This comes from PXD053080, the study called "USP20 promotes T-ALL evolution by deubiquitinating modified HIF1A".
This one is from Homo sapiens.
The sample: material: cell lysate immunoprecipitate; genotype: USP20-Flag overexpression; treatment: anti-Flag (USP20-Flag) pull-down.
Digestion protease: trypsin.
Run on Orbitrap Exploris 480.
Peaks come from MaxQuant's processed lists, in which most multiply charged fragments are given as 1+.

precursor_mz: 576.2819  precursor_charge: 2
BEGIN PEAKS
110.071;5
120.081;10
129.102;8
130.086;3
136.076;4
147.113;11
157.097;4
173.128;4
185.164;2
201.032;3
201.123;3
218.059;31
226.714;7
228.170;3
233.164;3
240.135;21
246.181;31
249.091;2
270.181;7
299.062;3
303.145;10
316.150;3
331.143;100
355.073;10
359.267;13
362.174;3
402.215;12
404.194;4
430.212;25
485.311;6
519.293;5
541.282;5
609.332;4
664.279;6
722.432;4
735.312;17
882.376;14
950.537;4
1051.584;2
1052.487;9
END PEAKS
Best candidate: VGLFAEMTHF (99%)
Molecular formula: C54H78N12O14S | Mass error: +1.0 ppm | Matched intensity: 23% | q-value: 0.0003 | Protein: Rho guanine nucleotide exchange factor 2 (ARHGEF2, Q92974) | Taxon: Homo sapiens | Specificity: one end was not made by the enzyme | Order not fixed by the main ion series: E6-M7, H9-F10
Fragment assignments:
- immonium H, 110.07
- immonium F, 120.08
- a2, 129.10
- b2, 157.10
- b3, 270.18
- y2, 303.15
- y3, 404.19
- y5, 664.28
- y6, 735.31
- y7, 882.38
- y9, 1052.49